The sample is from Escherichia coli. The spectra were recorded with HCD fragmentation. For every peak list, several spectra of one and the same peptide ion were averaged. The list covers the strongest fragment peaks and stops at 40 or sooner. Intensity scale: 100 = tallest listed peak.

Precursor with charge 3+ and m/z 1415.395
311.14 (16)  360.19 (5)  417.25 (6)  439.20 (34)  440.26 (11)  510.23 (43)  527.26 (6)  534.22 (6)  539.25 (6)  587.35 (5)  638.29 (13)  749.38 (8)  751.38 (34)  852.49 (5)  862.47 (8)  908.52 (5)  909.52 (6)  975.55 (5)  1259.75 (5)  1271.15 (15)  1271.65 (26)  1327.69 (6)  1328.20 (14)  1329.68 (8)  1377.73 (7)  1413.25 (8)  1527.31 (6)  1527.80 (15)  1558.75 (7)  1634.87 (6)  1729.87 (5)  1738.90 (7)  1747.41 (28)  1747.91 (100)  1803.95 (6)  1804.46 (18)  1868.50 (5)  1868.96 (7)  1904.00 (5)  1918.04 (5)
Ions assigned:
ion	m/z
y(3)	417.25
y(5)	587.35
y(12)	1329.68
y(15)	1558.75
y(24) 2+	1271.15
y(25) 2+	1327.69
y(29) 2+	1527.31
y(33) 2+	1747.41
y(34) 2+	1803.95
b(3)	311.14
b(4)	439.20
b(5)	510.23
b(6)	638.29
b(7)	751.38
b(33) 2+	1729.87
y(33)-NH3 2+	1738.90
y(24) 2+ 13C	1271.65
y(25) 2+ 13C	1328.20
y(29) 2+ 13C	1527.80
y(33) 2+ 13C	1747.91
y(34) 2+ 13C	1804.46
Candidate: Q[-17.0265]QAQAQLPETITQAVIGRPINFQGLGGDEANTQAQGILER
Match probability: 90%
Elemental formula: C182H295N55O62
Share of listed intensity explained: 78%
Cleavages seen: 13 of 39
Order not shown by the fragments: Q1-A3, P8-I11, T12-V15, G17-L25, G26-D28, E29-Q33, A34-Q35, G36-I37, L38-R40